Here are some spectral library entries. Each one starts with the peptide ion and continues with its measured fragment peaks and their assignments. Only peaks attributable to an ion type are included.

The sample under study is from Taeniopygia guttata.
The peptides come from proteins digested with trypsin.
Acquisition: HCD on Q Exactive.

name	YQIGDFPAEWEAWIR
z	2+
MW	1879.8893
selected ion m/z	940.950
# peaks
- 292.129(100) b2
- 136.076(89) immonium Y
- 1157.574(88) y9
- 1476.693(41) y12
- 1304.642(32) y10
- 1589.775(29) y13
- 275.103(22) b2-NH3
- 860.440(19) y6
- 175.119(17) y1
- 286.140(15) int IGD
- 545.320(14) y4
- 405.213(14) b3
- 1419.672(9) y11
- 1060.522(9) y8
- 674.361(8) y5
- 989.482(8) y7
- 474.284(7) y3
- 288.203(6) y2
- 579.293(5) y9++
- 320.124(5) int GDF
- 214.155(5) int QI-CO
- 264.134(5) a2
- 242.150(4) int QI
- 169.097(4) int PA
- 298.140(4) int PAE
- 299.172(4) int QIG
- 577.263(3) b5
- 171.113(3) int IG
- 560.239(3) b5-NH3
ID confidence: 0.99

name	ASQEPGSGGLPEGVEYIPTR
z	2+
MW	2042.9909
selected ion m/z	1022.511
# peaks
- 1160.596(100) y10
- 1628.824(68) y16
- 373.222(51) y3
- 258.110(27) int QE
- 175.119(22) y1
- 469.240(19) int PGSGGL
- 228.134(15) int GGL
- 1387.722(15) y13
- 416.175(14) b4
- 814.917(14) y16++
- 778.407(11) y6
- 287.137(11) b3
- 269.124(6) b3-H2O
- 884.401(6) b10
- 934.493(6) y8
- 1330.694(6) y12
- 216.098(5) int SQ
- 1531.772(5) y15
- 141.065(4) b2-H2O
- 240.097(4) int QE-H2O
- 171.113(4) int GL
- 1474.762(4) y14
- 158.091(4) y1-NH3
- 866.396(4) b10-H2O
ID confidence: 0.90

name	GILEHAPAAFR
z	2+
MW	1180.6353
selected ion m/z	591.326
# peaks
- 86.097(100) immonium L/I
- 110.072(39) immonium H
- 561.315(34) y5
- 632.352(28) y6
- 769.410(21) y7
- 143.118(19) a2
- 171.113(17) b2
- 175.120(17) y1
- 84.045(16) immonium E-H2O
- 120.081(12) immonium F
- 898.453(9) y8
- 143.082(9) int AA
- 102.055(9) immonium E
- 284.196(8) b3
- 215.139(7) int LE-CO
- 209.103(6) int HA
- 267.108(6) int EH
- 380.192(5) int LEH
- 621.332(5) b6
- 243.134(5) int LE
- 249.097(5) int EH-H2O
- 550.295(3) b5
- 1011.529(3) y9
- 322.186(2) y2
- 240.133(2) int APA
- 338.146(2) int EHA
- 385.209(2) y7++
ID confidence: 0.99

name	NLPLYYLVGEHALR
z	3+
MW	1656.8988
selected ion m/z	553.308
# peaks
- 200.139(100) a2
- 136.076(67) immonium Y
- 682.361(36) y6
- 286.139(35) int VGE
- 781.430(34) y7
- 175.119(27) y1
- 894.522(25) y8
- 374.204(23) int PLY
- 1057.574(21) y9
- 228.134(17) b2
- 496.298(12) y4
- 1220.640(11) y10
- 440.217(11) int LYY
- 537.271(10) int PLYY
- 399.224(5) int LVGE
- 650.356(5) int PLYYL
ID confidence: 0.99

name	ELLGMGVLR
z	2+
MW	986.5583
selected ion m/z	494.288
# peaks
- 86.097(100) immonium L/I
- 72.081(36) immonium V
- 84.045(15) immonium E-H2O
- 215.139(15) a2
- 175.119(14) y1
- 632.355(13) y6
- 102.055(11) a1
- 745.429(6) y7
- 243.134(6) b2
- 444.291(5) y4
- 171.113(4) int LG
- 288.202(3) y2
- 112.087(2) immonium R-NH3
- 225.123(2) b2-H2O
- 143.117(2) int LG-CO
- 104.053(2) immonium M
- 158.092(2) y1-NH3
ID confidence: 0.98